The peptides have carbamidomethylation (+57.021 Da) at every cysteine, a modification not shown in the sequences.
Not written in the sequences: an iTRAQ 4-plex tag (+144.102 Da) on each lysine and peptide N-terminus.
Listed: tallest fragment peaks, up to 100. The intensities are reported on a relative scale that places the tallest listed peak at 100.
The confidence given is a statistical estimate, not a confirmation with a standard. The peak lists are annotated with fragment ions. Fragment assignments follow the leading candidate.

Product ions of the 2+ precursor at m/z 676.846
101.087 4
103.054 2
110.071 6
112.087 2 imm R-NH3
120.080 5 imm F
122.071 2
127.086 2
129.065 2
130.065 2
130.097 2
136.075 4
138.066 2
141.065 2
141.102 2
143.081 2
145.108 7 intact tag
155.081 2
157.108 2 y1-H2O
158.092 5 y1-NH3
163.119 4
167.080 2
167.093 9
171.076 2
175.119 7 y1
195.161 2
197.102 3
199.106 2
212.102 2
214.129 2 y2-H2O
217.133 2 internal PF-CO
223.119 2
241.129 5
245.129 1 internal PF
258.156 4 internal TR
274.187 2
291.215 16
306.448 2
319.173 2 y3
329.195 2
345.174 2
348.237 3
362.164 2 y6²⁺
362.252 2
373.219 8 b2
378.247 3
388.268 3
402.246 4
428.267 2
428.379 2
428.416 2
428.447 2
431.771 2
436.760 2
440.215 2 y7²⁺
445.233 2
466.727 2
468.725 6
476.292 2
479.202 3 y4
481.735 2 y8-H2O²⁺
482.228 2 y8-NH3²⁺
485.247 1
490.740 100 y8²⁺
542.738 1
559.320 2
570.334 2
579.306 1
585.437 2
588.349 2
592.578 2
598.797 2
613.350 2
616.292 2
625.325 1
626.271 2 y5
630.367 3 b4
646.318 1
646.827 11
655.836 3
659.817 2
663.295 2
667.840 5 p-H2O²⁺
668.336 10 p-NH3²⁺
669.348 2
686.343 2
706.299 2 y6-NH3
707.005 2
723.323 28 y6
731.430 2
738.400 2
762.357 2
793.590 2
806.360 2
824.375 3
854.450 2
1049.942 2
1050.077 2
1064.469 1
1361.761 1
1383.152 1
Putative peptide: LDTRPFCSGR (99%)
Mods: only the fixed ones | Elemental formula: C54[13C]3H93N18[15N]O17S | Bond coverage: 7 of 9 | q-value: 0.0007 | Stretches of unproven order: L1-D2, S8-G9

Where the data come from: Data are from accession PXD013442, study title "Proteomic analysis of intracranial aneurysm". The specimen is from Homo sapiens. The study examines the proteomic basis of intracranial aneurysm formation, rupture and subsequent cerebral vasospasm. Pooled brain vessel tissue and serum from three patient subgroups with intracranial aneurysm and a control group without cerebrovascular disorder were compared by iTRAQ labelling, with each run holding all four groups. Conditions of this sample: material: brain vessel tissue; groups in itraq mix: control and three intracranial aneurysm subgroups (pooled). Proteolytic enzyme: trypsin. Setup: LTQ Orbitrap, HCD.